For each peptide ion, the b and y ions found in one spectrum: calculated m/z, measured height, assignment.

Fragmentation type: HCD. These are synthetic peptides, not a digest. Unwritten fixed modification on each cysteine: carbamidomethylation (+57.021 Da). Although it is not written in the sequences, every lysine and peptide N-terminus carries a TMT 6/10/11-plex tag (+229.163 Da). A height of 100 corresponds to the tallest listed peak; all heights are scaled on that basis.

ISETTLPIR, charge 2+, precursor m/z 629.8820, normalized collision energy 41
175.119 100 y1
288.203 3 y2
343.254 34 b1
385.256 36 y3
430.286 18 b2
498.340 13 y4
559.329 35 b3
599.388 8 y5
660.377 42 b4
700.435 22 y6
761.424 64 b5
829.478 6 y7
874.508 19 b6
916.510 28 y8
971.561 2 b7

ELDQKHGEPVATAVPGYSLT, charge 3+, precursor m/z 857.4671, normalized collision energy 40
120.066 1 y1
233.150 4 y2
359.213 7 b1
472.297 1 b2
536.824 8 b5²⁺
587.324 25 b3
605.353 21 b6²⁺
633.864 16 b7²⁺
637.319 13 y6
698.385 100 b8²⁺
715.382 3 b4
746.912 21 b9²⁺
796.446 36 b10²⁺
831.964 32 b11²⁺
882.488 19 b12²⁺
918.007 24 b13²⁺
967.541 7 b14²⁺
1072.640 5 b5
1209.699 3 b6
1266.721 2 b7
1395.763 7 b8

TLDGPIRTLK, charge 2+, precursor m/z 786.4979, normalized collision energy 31
331.218 3 b1
376.276 4 y1
444.302 2 b2
489.360 1 y2
507.337 100 y7²⁺
559.329 30 b3
564.851 1 y8²⁺
590.407 2 y3
598.864 1 b9²⁺
616.350 1 b4
956.645 1 y6
982.588 1 b7
1013.667 32 y7
1128.694 3 y8
1196.720 2 b9
1241.778 3 y9

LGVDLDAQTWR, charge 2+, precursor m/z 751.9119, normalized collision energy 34
175.119 40 y1
343.254 45 b1
361.198 10 y2
400.276 19 b2
445.230 10 y7²⁺
462.246 5 y3
499.344 17 b3
590.305 3 y4
614.371 58 b4
661.342 100 y5
727.455 8 b5
776.369 5 y6
842.482 52 b6
889.453 29 y7
913.519 8 b7
1004.480 8 y8
1041.578 8 b8
1103.548 3 y9
1142.625 5 b9
1160.569 16 y10

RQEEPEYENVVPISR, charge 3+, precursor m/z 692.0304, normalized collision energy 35
175.119 20 y1
193.639 2 b1²⁺
236.648 11 y4²⁺
257.669 2 b2²⁺
262.151 6 y2
286.182 2 y5²⁺
322.190 20 b3²⁺
375.235 6 y3
386.271 4 b1
386.711 58 b4²⁺
435.238 12 b5²⁺
472.288 96 y4
499.759 63 b6²⁺
571.356 50 y5
581.291 27 b7²⁺
643.372 4 b3
645.812 51 b8²⁺
670.425 22 y6
702.833 100 b9²⁺
752.367 40 b10²⁺
772.415 16 b4
784.468 39 y7
801.902 22 b11²⁺
913.510 24 y8
950.486 3 b14²⁺
998.510 14 b6
1076.573 18 y9
1161.574 4 b7
1205.616 2 y10
1290.616 4 b8
1302.669 13 y11
1404.659 6 b9
1431.711 3 y12

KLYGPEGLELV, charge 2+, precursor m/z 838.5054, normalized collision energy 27
118.086 1 y1
231.170 4 y2
360.213 1 y3
573.850 13 b6²⁺
587.428 4 b1
602.361 10 b7²⁺
658.903 26 b8²⁺
700.512 3 b2
723.424 100 b9²⁺
756.414 2 y7
779.966 84 b10²⁺
813.435 3 y8
863.576 6 b3
920.597 3 b4
976.499 1 y9
1146.692 2 b6
1316.798 2 b8
1445.840 2 b9

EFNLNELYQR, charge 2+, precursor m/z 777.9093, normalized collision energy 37
175.119 80 y1
303.178 14 y2
359.213 75 b1
466.241 17 y3
506.281 30 b2
579.325 50 y4
620.324 76 b3
708.367 10 y5
733.408 54 b4
822.410 21 y6
847.451 50 b5
935.495 19 y7
976.494 100 b6
1049.537 23 y8
1089.578 39 b7
1196.606 49 y9
1252.641 11 b8
1380.700 16 b9

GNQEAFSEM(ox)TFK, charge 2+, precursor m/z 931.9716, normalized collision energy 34
287.192 3 b1
376.276 12 y1
401.235 4 b2
523.344 10 y2
529.293 5 b3
624.392 4 y3
658.336 10 b4
729.373 8 b5
876.441 6 b6
900.470 100 y5
963.473 3 b7
1092.516 3 b8

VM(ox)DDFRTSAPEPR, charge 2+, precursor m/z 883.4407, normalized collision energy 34
175.119 14 y1
272.172 100 y2
329.239 6 b1
498.267 5 y4
530.780 15 y9²⁺
569.304 3 y5
588.294 8 y10²⁺
591.301 5 b3
656.336 3 y6
706.328 6 b4
747.858 2 b11²⁺
757.384 3 y7
1060.553 8 y9
1175.580 3 y10
1494.710 2 b11

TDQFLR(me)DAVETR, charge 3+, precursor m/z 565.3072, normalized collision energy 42
175.119 49 y1
276.167 100 y2
331.218 6 b1
405.209 7 y3
430.733 1 y7²⁺
446.245 49 b2
487.275 3 y8²⁺
502.790 3 b6²⁺
504.278 8 y4
560.303 34 b7²⁺
560.809 18 y9²⁺
574.303 48 b3
575.315 45 y5
595.822 22 b8²⁺
624.838 19 y10²⁺
645.356 14 b9²⁺
682.352 4 y11²⁺
690.342 29 y6
709.878 19 b10²⁺
721.372 29 b4
760.401 5 b11²⁺
834.456 8 b5

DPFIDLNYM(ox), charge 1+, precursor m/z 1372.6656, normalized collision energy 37
166.053 2 y1
329.117 3 y2
345.197 98 b1
442.250 16 b2
589.318 52 b3
702.402 22 b4
817.429 100 b5
930.513 15 b6
1044.556 15 b7
1207.620 1 b8

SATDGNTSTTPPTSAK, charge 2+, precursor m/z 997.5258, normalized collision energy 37
317.202 12 b1
376.276 22 y1
388.239 12 b2
447.313 11 y2
489.287 8 b3
534.345 14 y3
604.314 50 b4
635.393 5 y4
661.335 6 b5
732.445 17 y5
775.378 14 b6
829.498 100 y6
876.426 9 b7
930.546 11 y7
963.458 9 b8
1031.593 5 y8
1064.506 11 b9
1118.625 6 y9
1165.553 16 b10
1219.673 3 y10
1390.738 6 y12
1505.765 1 y13